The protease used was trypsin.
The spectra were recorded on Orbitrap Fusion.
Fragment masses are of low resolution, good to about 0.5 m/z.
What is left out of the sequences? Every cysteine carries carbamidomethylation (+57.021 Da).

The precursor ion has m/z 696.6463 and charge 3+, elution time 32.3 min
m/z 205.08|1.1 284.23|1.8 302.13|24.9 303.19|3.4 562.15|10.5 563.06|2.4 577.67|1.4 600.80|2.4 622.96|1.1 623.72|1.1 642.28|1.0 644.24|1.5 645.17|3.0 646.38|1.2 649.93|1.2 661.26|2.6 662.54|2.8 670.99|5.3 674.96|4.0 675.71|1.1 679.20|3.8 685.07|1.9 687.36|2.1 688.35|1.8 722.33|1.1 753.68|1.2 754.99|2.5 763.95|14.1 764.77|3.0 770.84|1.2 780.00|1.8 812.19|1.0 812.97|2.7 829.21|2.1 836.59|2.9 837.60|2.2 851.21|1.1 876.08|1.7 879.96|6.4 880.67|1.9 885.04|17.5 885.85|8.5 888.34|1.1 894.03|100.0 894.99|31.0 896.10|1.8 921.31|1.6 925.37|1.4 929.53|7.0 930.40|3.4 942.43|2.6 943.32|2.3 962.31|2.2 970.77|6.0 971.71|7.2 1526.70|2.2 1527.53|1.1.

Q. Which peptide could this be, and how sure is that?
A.
- TESVIDGWGDTHVEPYPGE, probability 0.99

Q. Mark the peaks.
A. 302.13 = y3, 562.15 = y5, 563.06 = y5 M+1, 600.80 = y11^2, 645.17 = b6, 754.99 = b14-H2O^2, 763.95 = b14^2, 836.59 = y15^2, 885.04 = b16-H2O^2, 894.03 = b16^2, 929.53 = y17^2, 942.43 = b17^2, 970.77 = b18^2, 1526.70 = b14, 1527.53 = b14 M+1